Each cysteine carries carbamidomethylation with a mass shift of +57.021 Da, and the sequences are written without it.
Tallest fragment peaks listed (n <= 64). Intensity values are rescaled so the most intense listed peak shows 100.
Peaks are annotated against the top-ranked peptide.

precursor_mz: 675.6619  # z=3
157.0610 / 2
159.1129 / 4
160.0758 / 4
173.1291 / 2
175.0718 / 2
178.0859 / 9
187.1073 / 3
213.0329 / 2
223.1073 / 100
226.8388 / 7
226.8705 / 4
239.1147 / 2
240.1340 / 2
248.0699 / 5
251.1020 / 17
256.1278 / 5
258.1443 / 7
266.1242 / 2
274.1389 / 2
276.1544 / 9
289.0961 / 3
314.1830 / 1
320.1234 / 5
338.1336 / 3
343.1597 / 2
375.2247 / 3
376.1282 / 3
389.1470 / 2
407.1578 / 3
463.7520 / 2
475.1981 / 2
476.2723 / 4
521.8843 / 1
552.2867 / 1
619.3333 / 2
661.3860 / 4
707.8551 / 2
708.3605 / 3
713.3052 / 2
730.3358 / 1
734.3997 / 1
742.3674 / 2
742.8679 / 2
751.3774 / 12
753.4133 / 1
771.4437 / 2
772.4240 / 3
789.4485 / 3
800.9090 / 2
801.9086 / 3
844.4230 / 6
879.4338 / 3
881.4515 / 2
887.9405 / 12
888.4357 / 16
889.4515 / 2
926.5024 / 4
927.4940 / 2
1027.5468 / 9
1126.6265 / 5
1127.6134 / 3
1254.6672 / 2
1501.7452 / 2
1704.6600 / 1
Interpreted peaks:
int. SS-H2O	157.06
int. SV-CO	159.11
int. SS	175.07
int. SV	187.11
a2	223.11
int. TH	239.11
int. SC	248.07
b2	251.10
int. SSV-H2O	256.13
y2-H2O	258.14
int. HQ	266.12
int. SSV	274.14
y2	276.15
int. CQ	289.10
int. QGK	314.18
b3-H2O	320.12
b3	338.13
y3	375.22
int. SCQ	376.13
b4-H2O	407.16
y8(2+)	463.75
int. VSCQ	475.20
y4	476.27
y11-NH3(2+)	619.33
y6	661.39
y12(2+)	707.86
y12(2+)+i	708.36
y13-H2O(2+)	742.37
y13-NH3(2+)	742.87
y13(2+)	751.38
y7-H2O	771.44
y7-NH3	772.42
y7	789.45
y14(2+)	800.91
y15(2+)	844.42
y16-NH3(2+)	879.43
y16(2+)	887.94
y16(2+)+i	888.44
y8	926.50
y9	1027.55
y10	1126.63
y11	1254.67
y13	1501.75
Top hit: SYSSVSCQVTHQGKTVEK (prob. 0.99)
Mods: only the fixed ones
Elemental formula: C84H137N25O31S
Calculated mass: 2023.9633 Da
Intensity explained: 84%
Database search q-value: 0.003

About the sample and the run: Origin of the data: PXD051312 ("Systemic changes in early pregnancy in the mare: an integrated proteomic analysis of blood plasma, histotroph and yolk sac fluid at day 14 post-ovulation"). The sample was prepared from Equus caballus. The study examines systemic proteome changes in early equine pregnancy by comparing blood plasma from pregnant and non-pregnant Thoroughbred mares at day 14 after ovulation. Plasma results were aligned with proteomes of uterine fluid (histotroph) and conceptus yolk sac fluid from 14-day pregnant mares. Recorded for this sample: health: non-pregnant; time: day 14 post-ovulation. Proteins were cut into peptides with trypsin. The peptide ions were fragmented by HCD.